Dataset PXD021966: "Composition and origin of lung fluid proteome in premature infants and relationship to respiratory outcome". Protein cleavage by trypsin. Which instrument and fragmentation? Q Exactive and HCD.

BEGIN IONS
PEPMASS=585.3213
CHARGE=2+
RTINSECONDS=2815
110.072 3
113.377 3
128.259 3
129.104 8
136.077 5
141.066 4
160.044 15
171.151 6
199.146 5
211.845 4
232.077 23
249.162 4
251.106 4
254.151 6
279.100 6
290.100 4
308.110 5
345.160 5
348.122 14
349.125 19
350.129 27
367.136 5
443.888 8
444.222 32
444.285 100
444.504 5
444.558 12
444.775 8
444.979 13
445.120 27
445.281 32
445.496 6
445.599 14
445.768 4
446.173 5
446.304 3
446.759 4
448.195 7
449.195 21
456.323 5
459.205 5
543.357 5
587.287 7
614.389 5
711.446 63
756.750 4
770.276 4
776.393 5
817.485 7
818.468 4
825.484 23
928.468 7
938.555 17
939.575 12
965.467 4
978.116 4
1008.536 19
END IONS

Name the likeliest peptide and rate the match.
AC[Carbamidomethyl]LNPASPIVK
P(correct): 99%
Alternatives: none close

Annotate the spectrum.
129.10 [y1-H2O+] | 232.08 [b2+] | 345.16 [b3+] | 456.32 [y4+] | 459.21 [b4+] | 543.36 [y5+] | 614.39 [y6+] | 711.45 [y7+] | 825.48 [y8+] | 938.56 [y9+]

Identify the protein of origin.
Growth-regulated alpha protein (CXCL1, P09341), residues 84 to 94.

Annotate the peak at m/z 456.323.
m/z 456.323 is assigned as y4+, that is, the last 4 residues (PIVK), charge 1+.

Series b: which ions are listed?
b2, b3 and b4.